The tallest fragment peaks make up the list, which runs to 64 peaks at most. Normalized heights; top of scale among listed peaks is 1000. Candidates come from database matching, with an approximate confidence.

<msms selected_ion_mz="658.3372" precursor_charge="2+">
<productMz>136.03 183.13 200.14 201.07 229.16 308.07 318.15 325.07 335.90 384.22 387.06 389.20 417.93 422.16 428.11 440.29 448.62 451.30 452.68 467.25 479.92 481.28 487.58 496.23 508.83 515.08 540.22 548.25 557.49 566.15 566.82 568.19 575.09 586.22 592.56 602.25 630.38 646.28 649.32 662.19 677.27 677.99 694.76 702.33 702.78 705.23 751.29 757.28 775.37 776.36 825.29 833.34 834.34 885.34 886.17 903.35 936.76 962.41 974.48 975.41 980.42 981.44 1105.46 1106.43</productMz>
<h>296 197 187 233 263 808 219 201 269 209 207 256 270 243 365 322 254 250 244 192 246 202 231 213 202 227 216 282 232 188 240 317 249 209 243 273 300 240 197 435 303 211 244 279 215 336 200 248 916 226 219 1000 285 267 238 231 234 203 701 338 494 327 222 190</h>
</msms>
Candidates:
  LPMAQLNTEGGGK: confident, 99%
Modifications: none
Molecular formula: C55H94N16O19S
Mass error: -0.3 ppm
Matched intensity: 28%
Bond coverage: 7 of 12
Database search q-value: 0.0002
Protein: Cytochrome c biogenesis protein CcsB (ccsB, Q118K5)
Residues: 304-316
Residues whose order the peaks leave open: L1-P2, T8-E9, G10-K13
Ions assigned:
y4 318.15
y6 548.25
y7 662.19
y8 775.37
y9 903.35
y10 974.48
y11 1105.46
b7-NH3 751.29
b9-H2O 980.42
a2 183.13
parent-H2O²⁺ 649.32
y8 13C 776.36
y10 13C 975.41
b9-H2O 13C 981.44
y11 13C 1106.43

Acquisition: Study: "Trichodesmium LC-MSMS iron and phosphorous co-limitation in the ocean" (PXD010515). Sampled organism(s): Trichodesmium erythraeum IMS101. Sample details: strain: IMS101. Protein cleavage by trypsin. The peptides were measured on Orbitrap Fusion. Fragment tolerance: 0.5 m/z.